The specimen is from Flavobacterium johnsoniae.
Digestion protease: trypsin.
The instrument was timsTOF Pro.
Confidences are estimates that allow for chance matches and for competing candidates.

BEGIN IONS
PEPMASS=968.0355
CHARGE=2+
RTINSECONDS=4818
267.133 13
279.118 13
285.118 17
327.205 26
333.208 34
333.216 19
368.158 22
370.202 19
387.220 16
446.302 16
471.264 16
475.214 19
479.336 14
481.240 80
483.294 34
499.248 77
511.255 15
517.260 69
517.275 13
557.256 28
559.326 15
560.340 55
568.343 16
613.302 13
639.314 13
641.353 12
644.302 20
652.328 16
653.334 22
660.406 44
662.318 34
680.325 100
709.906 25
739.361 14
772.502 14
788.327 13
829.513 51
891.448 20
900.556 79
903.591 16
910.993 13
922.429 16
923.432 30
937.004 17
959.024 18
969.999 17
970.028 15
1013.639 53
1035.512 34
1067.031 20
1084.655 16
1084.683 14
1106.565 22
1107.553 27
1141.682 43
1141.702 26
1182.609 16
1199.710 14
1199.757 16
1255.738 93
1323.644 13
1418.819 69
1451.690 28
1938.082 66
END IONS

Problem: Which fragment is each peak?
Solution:
333.216  y3 +VSK
446.302  y4 +L
560.340  y5 +N
772.502  y7 +LV
829.513  y8 +G
900.556  y9 +A
1013.639  y10 +I
1084.683  y11 +A
1141.702  y12 +G
1255.738  y14 +GG
1418.819  y15 +Y
709.906  y15++
517.260  b6
680.325  b7 +Y
922.429  b11
1035.512  b12 +I
1106.565  b13 +A
285.118  b4-H2O
499.248  b6-H2O
662.318  b7-H2O
652.328  a7
959.024  precursor-H2O++
327.205  int LVN

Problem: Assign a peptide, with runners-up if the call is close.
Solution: GSASTLYGGGAIAGLVNLVSK (0.99)

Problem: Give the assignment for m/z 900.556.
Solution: m/z 900.556 is y9: the last 9 residues (AGLVNLVSK), charge 1+.